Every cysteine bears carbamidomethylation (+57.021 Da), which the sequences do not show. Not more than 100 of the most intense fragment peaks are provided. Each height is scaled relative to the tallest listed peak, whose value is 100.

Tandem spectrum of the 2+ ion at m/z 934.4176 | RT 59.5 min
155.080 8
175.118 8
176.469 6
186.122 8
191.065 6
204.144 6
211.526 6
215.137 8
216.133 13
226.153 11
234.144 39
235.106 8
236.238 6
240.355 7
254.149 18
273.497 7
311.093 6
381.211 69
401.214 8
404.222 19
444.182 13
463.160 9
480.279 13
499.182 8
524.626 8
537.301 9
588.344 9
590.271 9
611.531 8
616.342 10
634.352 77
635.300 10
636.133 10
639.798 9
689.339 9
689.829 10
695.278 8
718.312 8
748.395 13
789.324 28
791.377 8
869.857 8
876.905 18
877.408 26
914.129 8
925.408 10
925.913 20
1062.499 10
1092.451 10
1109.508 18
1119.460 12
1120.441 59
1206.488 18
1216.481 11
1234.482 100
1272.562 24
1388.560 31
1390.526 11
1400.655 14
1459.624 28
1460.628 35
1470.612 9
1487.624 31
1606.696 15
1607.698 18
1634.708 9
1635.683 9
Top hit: unknown

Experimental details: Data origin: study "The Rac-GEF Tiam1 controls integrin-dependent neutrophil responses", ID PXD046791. The sample was taken from Mus musculus. The study asks how the Rac-GEF Tiam1 controls neutrophil adhesion, migration and effector responses. Proteins binding nucleotide-free GST-Rac1-G15A were pulled down from fMLP-stimulated wild type and Tiam1 knockout mouse neutrophils and identified by mass spectrometry. The sample: material: neutrophils; treatment: fMLP; bait GST-Rac1-G15A; extract: GST-Rac1-G15A pull-down, high-pH reversed-phase fractions. The protease used was trypsin. Setup: Orbitrap Fusion Lumos, HCD.